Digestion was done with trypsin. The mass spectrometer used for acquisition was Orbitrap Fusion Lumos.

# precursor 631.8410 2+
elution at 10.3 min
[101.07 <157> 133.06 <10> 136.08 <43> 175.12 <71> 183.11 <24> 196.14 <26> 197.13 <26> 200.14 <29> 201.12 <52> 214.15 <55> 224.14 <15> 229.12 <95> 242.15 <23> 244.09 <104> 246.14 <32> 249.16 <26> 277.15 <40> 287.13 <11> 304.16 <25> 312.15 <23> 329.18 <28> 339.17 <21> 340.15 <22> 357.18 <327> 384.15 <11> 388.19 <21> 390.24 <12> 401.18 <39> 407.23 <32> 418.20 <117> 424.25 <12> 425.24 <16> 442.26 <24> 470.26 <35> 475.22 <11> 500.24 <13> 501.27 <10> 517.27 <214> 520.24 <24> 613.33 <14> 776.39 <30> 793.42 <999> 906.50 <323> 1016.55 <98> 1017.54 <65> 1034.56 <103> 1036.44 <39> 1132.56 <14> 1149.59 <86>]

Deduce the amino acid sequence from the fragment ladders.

The precursor at m/z 631.8410, charge 2+, has a neutral mass of 1261.667 Da.

y series, C-terminal residue first, counted from water plus a proton (19.018):
y1 175.12: +156.10 = R
y2 304.16: +129.04 = E
y3 418.20: +114.04 = N
y4 517.27: +99.07 = V
y6 793.42: +276.15 = a gap, perhaps L/I + Y
y7 906.50: +113.08 = L/I
y8 1034.56: +128.06 = Q
y9 1149.59: +115.03 = D
MH+ - last y ion: 113.08 = L/I

The b-ion series, read from the N-terminus, with a start of 1.007 (one proton):
b2 229.12: +228.11 = a gap, perhaps D + L/I, or E + V, or M + P
b3 357.18: +128.06 = Q
b4 470.26: +113.08 = L/I

The steps fix LDQL{276.15}VNER, where a mass stands for residues that they leave open. Any L could be I.

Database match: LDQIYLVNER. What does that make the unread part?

276.15 Da is YL, whose residues add up to 276.147.
Total: 1261.667 Da calculated, 1261.667 Da from the precursor.

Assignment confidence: confident
Annotated peaks: 101.07 imm(Q) | 136.08 imm(Y) | 175.12 y1+ | 201.12 a2+ | 214.15 internal QI-CO | 229.12 b2+ | 242.15 internal QI | 244.09 internal DQ | 249.16 internal IY-CO | 277.15 internal IY | 287.13 y2-NH3+ | 304.16 y2+ | 329.18 a3+ | 339.17 b3-H2O+ | 340.15 b3-NH3+ | 357.18 b3+ | 390.24 internal IYL | 401.18 y3-NH3+ | 418.20 y3+ | 442.26 a4+ | 470.26 b4+ | 500.24 y4-NH3+ | 517.27 y4+ | 520.24 internal DQIY | 613.33 y5-NH3+ | 776.39 y6-NH3+ | 793.42 y6+ | 906.50 y7+ | 1016.55 y8-H2O+ | 1017.54 y8-NH3+ | 1034.56 y8+ | 1132.56 y9-NH3+ | 1149.59 y9+